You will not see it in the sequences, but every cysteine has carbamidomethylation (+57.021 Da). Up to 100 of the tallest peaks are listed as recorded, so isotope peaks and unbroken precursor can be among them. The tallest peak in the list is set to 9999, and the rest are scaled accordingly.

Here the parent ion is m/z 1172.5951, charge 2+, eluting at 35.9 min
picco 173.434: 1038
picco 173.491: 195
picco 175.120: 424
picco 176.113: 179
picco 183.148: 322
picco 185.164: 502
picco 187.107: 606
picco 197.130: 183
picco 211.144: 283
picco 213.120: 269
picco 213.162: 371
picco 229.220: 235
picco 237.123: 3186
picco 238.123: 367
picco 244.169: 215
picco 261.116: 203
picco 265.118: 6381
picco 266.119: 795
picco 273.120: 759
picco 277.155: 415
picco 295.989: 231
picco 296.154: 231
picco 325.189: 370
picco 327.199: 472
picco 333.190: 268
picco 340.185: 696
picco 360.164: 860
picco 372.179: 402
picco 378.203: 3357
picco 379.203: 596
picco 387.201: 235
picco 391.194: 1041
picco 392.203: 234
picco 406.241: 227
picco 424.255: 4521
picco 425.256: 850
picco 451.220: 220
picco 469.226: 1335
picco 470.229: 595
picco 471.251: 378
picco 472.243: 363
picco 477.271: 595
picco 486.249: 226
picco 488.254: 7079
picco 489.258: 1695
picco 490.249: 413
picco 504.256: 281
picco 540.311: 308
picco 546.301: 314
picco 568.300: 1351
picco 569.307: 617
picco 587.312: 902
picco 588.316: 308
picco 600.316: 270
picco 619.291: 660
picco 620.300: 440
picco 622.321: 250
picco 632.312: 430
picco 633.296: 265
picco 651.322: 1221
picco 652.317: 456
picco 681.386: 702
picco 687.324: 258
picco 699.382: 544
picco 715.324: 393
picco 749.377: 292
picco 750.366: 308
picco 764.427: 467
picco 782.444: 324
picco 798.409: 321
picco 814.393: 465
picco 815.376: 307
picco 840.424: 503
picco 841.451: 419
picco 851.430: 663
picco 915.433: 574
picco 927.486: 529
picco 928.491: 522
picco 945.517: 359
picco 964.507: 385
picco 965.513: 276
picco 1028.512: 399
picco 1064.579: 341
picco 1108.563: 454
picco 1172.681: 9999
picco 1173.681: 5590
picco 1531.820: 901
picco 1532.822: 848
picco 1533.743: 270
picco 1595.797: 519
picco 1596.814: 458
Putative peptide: TYLVSGQPLEEVITYYPPM[Oxidation]K 99%
Monoisotopic mass: 2343.1708 Da
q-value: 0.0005
Protein match: Prostaglandin E synthase 2 (Ptges2, Q8BWM0)
Protein positions: 173-192
Protein's organism: Mus musculus
Neutral mass: 2343.176 Da
Residues whose order the peaks leave open: T1-Y2, S5-Q7, P8-V12, P18-K20
Ions assigned:
  183.148 internal PL-CO
  185.164 internal LV-CO
  187.107 internal VS
  211.144 internal PL
  213.162 internal LV
  237.123 a2
  238.123 a2 isotope
  265.118 b2
  266.119 b2 isotope
  273.120 internal SGQ
  277.155 internal YL
  340.185 internal PLE
  372.179 internal LEE
  378.203 b3
  379.203 b3 isotope
  391.194 y3
  424.255 y4-CH4SO
  425.256 y4-CH4SO isotope
  469.226 internal PLEE
  470.229 internal PLEE isotope
  477.271 b4
  488.254 y4
  489.258 y4 isotope
  546.301 b5-H2O
  568.300 internal PLEEV
  569.307 internal PLEEV isotope
  651.322 y5
  681.386 internal PLEEVI
  749.377 b7
  798.409 y13^2
  814.393 y6
  851.430 y7-CH4SO
  915.433 y7
  964.507 y8-CH4SO
  965.513 y8-CH4SO isotope
  1028.512 y8
  1595.797 y13
  1596.814 y13 isotope

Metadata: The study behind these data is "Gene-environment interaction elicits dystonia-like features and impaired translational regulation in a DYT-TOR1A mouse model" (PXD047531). The analysed material came from Mus musculus. The sample: material: cerebral cortex; treatment: naive (no nerve injury); fraction: 5. Proteins were cut into peptides with trypsin. Spectra were acquired by HCD fragmentation; the instrument was Orbitrap Fusion.